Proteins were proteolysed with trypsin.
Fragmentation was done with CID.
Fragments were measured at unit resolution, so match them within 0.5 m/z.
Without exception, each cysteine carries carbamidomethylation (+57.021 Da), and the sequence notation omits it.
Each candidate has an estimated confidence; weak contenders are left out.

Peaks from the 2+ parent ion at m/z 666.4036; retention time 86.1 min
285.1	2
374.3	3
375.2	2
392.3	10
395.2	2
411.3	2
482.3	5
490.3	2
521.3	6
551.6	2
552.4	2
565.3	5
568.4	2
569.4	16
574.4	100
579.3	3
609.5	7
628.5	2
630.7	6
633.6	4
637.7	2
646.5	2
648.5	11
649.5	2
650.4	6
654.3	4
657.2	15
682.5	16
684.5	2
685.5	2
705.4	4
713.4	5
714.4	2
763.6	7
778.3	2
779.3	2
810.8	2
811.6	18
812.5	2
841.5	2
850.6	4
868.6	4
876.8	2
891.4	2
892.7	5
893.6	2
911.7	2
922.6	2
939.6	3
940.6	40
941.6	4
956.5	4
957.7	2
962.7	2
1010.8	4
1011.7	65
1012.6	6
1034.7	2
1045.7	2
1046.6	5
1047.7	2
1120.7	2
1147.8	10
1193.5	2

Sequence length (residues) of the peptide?
Number of residues: 12.

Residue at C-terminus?
R = arginine.

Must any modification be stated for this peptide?
Yes. Modification entry: a heavy SILAC label on K3 and a heavy SILAC label on R12.

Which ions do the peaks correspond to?
ion	m/z
y3 +LLR[Label:13C(6)15N(4)]	411.3
y4 +A	482.3
y5 +S	569.4
y6 +I	682.5
y7 +E	811.6
y8 +E	940.6
y9 +A	1011.7
b4	392.3
b5 +E	521.3
b6 +E	650.4
b7 +I	763.6
b8 +S	850.6
b10 +AL	1034.7
y8-H2O	922.6
b4-H2O	374.3
y10++ or b11++	574.4
y10 or b11	1147.8
parent-H2O++	657.2
y7 isotope	812.5
y8 isotope	941.6
y9 isotope	1012.6

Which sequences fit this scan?
* AIK[Label:13C(6)15N(2)]AEEISALLR[Label:13C(6)15N(4)]: almost certain, 99%

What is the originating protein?
ATP synthase subunit alpha (atpA, A6QIU9), residues 2 to 13.

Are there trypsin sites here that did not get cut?
It has none.

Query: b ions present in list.
b4, b5, b6, b7, b8 and b10.

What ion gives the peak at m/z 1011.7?
m/z 1011.7 is y9: the last 9 residues (AEEISALLR), charge 1+.